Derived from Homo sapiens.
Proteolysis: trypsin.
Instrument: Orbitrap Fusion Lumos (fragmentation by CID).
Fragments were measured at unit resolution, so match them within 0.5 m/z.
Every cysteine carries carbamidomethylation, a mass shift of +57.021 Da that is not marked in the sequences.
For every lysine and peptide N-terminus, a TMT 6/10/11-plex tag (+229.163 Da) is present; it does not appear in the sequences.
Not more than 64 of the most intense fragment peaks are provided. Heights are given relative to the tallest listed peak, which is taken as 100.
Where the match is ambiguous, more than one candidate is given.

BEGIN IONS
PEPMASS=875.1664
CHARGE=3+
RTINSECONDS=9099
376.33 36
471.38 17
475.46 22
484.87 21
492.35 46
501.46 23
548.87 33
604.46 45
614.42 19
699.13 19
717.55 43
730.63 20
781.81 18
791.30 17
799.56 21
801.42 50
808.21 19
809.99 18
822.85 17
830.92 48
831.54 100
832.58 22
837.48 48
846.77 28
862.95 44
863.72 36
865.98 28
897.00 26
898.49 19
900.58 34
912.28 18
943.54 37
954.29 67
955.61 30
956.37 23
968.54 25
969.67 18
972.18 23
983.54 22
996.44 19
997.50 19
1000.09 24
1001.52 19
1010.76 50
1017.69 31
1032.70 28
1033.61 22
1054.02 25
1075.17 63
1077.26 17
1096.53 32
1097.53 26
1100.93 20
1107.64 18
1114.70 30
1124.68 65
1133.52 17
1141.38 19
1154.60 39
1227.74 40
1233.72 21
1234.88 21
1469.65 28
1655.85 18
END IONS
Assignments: y1 at 376.33; b2 at 471.38; y2 at 475.46; y6(2+) at 484.87; b7(2+) at 501.46; y3 at 604.46; b9(2+) at 614.42; y10(2+) at 699.13; y4 at 717.55; b5 at 801.42; y5 at 831.54; y5+i at 832.58; y13(2+) at 862.95; b14(2+) at 897.00; b6 at 900.58; y14(2+) at 912.28; b15(2+) at 954.29; y6 at 968.54; y6+i at 969.67; b7-H2O at 983.54; b7 at 1001.52; b16(2+) at 1010.76; b17(2+) at 1075.17; y17(2+) at 1077.26; b8 at 1114.70; b18(2+) at 1124.68; y18(2+) at 1133.52; y8 at 1154.60; b9 at 1227.74; b13 at 1655.85
First choice: QIMQAVTLILEGEHNIEVK, probability 0.99
Mods: only the fixed ones; Formula: C111[13C]8H201N27[15N]2O34S; Theoretical neutral mass: 2622.4821 Da; Error: -1.8 ppm; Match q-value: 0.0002; From protein: Armadillo repeat-containing protein 8 (ARMC8, Q8IUR7); Residues: 555-573; Taxon: Homo sapiens; Measured neutral mass: 2622.477 Da; Order not shown by the fragments: M3-A5, L10-E11, G12-E13